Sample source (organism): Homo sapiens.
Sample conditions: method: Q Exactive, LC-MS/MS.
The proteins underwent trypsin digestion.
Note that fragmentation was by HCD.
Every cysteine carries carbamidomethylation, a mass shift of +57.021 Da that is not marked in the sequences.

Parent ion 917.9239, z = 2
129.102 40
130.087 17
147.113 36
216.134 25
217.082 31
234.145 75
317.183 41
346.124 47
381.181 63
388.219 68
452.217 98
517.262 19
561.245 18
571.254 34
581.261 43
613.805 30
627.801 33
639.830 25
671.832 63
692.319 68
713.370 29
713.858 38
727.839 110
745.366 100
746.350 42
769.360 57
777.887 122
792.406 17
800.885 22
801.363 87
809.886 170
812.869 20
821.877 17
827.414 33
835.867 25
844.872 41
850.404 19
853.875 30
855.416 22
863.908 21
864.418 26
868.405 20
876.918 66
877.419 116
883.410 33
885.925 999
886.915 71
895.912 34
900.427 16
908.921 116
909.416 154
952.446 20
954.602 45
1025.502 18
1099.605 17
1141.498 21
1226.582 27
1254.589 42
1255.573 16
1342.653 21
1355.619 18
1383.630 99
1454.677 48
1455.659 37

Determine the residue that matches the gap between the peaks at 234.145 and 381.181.
The observed gap, 147.036, agrees with the residue mass of methionine (M) with oxidation, 147.035.

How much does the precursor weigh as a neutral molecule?
Subtract 1.00728 from the m/z and multiply the result by 2: 1833.833 Da.

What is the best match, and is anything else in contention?
TDEFPRHGSNIEAM[+15.9949]SK, probability 0.99

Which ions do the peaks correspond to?
129.102 = y1-H2O, 130.087 = y1-NH3, 147.113 = y1, 216.134 = y2-H2O, 217.082 = b2, 234.145 = y2, 317.183 = y3-CH4SO, 346.124 = b3, 381.181 = y3, 388.219 = y4-CH4SO, 452.217 = y4, 517.262 = y5-CH4SO, 571.254 = b10²⁺, 581.261 = y5, 627.801 = b11²⁺, 639.830 = y12-CH4SO²⁺, 671.832 = y12²⁺, 692.319 = b12²⁺, 713.370 = y13-CH4SO²⁺, 727.839 = b13²⁺, 745.366 = y13²⁺, 746.350 = b6, 777.887 = y14-CH4SO²⁺, 800.885 = y14-H2O²⁺, 801.363 = b14²⁺, 809.886 = y14²⁺, 835.867 = b15-H2O²⁺, 844.872 = b15²⁺, 855.416 = a7, 877.419 = y8-H2O, 883.410 = b7, 885.925 = precursor-CH4SO²⁺, 908.921 = precursor-H2O²⁺, 909.416 = precursor-NH3²⁺, 952.446 = y9, 1025.502 = y10-CH4SO, 1141.498 = b10, 1254.589 = b11, 1342.653 = y12, 1383.630 = b12, 1454.677 = b13

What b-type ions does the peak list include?
b2, b3, b6, b7, b10, b11, b12, b13, b14 and b15.

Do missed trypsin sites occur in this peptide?
1 missed: after R6.